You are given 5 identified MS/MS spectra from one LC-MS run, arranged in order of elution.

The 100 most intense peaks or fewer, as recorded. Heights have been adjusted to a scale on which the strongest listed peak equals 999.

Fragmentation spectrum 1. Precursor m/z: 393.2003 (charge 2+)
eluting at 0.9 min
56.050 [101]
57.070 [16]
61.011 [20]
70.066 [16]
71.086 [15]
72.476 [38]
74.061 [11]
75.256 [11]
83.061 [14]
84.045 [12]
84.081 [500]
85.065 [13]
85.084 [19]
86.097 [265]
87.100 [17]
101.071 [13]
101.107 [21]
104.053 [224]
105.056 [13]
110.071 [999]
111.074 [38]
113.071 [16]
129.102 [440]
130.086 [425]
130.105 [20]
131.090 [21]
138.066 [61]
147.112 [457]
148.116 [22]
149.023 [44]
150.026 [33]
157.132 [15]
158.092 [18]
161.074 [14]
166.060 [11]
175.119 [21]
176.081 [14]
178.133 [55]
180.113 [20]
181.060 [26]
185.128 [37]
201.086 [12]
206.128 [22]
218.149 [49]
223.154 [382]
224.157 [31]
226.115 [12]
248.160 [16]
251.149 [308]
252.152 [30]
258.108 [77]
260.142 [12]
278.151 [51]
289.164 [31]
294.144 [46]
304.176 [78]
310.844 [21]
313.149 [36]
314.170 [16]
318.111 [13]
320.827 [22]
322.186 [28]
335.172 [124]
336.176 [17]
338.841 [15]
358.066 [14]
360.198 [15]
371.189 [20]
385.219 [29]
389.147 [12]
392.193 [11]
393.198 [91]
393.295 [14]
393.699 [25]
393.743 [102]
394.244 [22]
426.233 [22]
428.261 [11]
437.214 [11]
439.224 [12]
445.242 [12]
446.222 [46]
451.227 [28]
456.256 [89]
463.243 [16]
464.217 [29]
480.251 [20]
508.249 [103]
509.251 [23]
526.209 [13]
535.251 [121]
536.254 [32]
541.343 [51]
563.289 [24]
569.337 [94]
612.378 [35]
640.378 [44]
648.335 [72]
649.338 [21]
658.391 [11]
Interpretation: HLAEGMK
Est. probability: 99%
Peak labels:
84.05	immonium E-H2O
84.08	immonium K-NH3
85.08	immonium K-NH3+i
86.10	immonium L/I
87.10	immonium L/I+i
101.11	immonium K
104.05	immonium M
105.06	immonium M+i
110.07	immonium H
111.07	immonium H+i
129.10	y1-H2O
130.09	y1-NH3
130.11	y1-H2O+i
131.09	y1-NH3+i
147.11	y1
148.12	y1+i
157.13	int LA-CO
185.13	int LA
201.09	int AE
223.15	a2
224.16	a2+i
226.12	b4(2+)
251.15	b2
252.15	b2+i
258.11	int AEG
260.14	y2-H2O
278.15	y2
304.18	b3-H2O
314.17	int LAE
318.11	int EGM
322.19	b3
335.17	y3
336.18	y3+i
371.19	int LAEG
389.15	int AEGM
393.20	precursor(2+)
393.70	precursor(2+)+i
451.23	b4
464.22	y4
480.25	a5
508.25	b5
509.25	b5+i
535.25	y5
536.25	y5+i
648.34	y6
649.34	y6+i

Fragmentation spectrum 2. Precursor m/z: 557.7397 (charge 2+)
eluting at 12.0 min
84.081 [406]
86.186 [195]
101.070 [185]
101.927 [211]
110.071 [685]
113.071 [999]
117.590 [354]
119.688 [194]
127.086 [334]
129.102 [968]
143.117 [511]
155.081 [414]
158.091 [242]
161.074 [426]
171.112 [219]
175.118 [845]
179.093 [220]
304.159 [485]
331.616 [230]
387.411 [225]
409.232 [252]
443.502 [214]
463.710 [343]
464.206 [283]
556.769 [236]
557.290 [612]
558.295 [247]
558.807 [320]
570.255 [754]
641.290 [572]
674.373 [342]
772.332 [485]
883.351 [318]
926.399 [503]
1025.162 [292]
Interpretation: GMGPMAHEER
Est. probability: 99%
Peak labels:
110.07	immonium H
127.09	int GP-CO
155.08	int GP
158.09	y1-NH3
161.07	a2
175.12	y1
304.16	y2
463.71	y8(2+)
570.26	y4
641.29	y5
772.33	y6
926.40	y8

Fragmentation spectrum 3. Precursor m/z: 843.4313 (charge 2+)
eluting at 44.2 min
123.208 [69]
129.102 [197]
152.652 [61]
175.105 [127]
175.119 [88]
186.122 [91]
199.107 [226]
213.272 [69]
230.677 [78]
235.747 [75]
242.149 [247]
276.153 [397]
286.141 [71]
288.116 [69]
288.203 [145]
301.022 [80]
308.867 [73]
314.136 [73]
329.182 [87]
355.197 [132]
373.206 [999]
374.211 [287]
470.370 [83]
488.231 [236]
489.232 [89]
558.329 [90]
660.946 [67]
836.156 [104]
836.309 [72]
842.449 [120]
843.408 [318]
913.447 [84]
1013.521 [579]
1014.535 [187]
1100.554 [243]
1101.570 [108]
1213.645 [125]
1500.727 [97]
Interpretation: GKATDLSPAVEAEEIR
Est. probability: 90%
Peak labels:
175.12	y1
186.12	b2
288.12	int ATD
288.20	y2
355.20	int SPAV
1013.52	y9
1100.55	y10
1213.65	y11
1500.73	y14

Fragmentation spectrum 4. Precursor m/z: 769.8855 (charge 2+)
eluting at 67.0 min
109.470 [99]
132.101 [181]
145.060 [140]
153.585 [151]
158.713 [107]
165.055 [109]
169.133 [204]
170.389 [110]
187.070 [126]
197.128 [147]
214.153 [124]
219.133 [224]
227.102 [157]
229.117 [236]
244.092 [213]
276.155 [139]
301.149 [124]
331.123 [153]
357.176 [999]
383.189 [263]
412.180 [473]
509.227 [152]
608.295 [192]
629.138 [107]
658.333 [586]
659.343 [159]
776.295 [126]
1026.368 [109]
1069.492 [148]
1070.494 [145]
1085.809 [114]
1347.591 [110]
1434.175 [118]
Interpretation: LDQIPEGQPVGEGSL
Est. probability: 90%
Peak labels:
132.10	y1
219.13	y2
229.12	b2
244.09	int GEG
276.16	y3
331.12	int GEGS
357.18	b3
383.19	int PVGE
412.18	int PEGQ
658.33	y7

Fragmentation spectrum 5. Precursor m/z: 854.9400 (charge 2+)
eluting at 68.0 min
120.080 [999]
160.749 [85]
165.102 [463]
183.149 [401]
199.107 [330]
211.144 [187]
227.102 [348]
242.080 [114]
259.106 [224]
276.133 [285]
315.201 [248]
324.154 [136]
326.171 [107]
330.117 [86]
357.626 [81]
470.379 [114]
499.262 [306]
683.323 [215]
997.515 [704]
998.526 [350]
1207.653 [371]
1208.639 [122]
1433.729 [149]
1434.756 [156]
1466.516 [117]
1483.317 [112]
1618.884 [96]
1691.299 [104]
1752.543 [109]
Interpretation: FQPEPIPLDEVEPAK
Est. probability: 90%
Peak labels:
120.08	immonium F
183.15	int PI-CO
199.11	int PE-CO
211.14	int PI
227.10	int PE
259.11	b2-NH3
276.13	b2
315.20	y3
324.15	int PEP
326.17	int PLD
499.26	y9(2+)
683.32	int PLDEVE
997.52	y9
998.53	y9+i
1207.65	y11

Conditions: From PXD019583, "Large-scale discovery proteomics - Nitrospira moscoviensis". Organism: Nitrospira moscoviensis. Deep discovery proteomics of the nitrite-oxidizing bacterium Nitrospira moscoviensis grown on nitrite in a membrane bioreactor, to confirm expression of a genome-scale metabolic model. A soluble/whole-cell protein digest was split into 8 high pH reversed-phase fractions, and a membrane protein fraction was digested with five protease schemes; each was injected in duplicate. Enzymatic digestion was performed using trypsin. Data were collected on Q Exactive.